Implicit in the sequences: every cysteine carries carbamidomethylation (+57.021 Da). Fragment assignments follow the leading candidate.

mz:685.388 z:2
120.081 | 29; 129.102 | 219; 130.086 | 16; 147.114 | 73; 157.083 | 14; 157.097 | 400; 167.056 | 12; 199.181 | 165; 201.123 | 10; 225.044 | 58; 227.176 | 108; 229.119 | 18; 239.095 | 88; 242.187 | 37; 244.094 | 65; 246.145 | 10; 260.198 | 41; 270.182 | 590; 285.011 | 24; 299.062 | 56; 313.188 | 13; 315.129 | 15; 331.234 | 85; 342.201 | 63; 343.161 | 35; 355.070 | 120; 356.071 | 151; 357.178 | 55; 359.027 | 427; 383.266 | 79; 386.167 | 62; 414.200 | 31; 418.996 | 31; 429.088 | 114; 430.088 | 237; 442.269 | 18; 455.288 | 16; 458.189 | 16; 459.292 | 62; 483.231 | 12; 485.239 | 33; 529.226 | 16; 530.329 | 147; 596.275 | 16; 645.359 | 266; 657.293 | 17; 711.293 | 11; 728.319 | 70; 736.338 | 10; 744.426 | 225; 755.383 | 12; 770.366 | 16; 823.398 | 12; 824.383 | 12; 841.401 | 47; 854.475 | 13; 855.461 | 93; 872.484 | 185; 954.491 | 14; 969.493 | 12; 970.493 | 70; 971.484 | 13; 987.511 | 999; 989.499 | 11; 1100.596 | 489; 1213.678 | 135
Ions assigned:
a(1) 129.102
y(1)-17 130.086
y(1) 147.114
b(1) 157.097
internal LI-28 199.181
internal ID-28 201.123
internal LI 227.176
internal ID 229.119
a(2) 242.187
internal DQ 244.094
y(2) 260.198
b(2) 270.182
internal QAL 313.188
internal DAQ 315.129
y(3) 331.234
internal LID 342.201
internal DQV 343.161
internal IDQ 357.178
b(3) 383.266
internal DAQA 386.167
internal QVDA 414.200
y(4)-17 442.269
internal DQVD 458.189
y(4) 459.292
y(5) 530.329
y(6) 645.359
y(7) 744.426
y(8)-18 854.475
y(8)-17 855.461
y(8) 872.484
y(9)-18 969.493
y(9)-17 970.493
y(9) 987.511
y(10) 1100.596
y(11) 1213.678
Sequence: (carb)-LLIDQVDAQALK (confidence 85%); alternatively something else (confidence 15%)
Modifications: carbamylation on the N-terminus
Calculated mass: 1368.7613 Da
Share of listed intensity explained: 74%
Backbone bonds with an ion: 11 of 11
Protein: Bifunctional glutamate/proline--tRNA ligase (LOC113498448, A0A7E5W0U1)
Protein's organism: Trichoplusia ni
Neutral mass: 1368.761 Da
Residues the ladder does not order: none

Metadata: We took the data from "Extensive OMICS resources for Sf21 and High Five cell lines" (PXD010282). The study covers Spodoptera frugiperda and Trichoplusia ni. The sample: strain: High Five; material: cells; extract: tryptic peptides, high pH reversed-phase prefractionated; method: MaxQuant Andromeda peak list, HCD FTMS. Protein cleavage by trypsin. Fragment m/z values are singly charged equivalents where a charge could be assigned, and as recorded otherwise.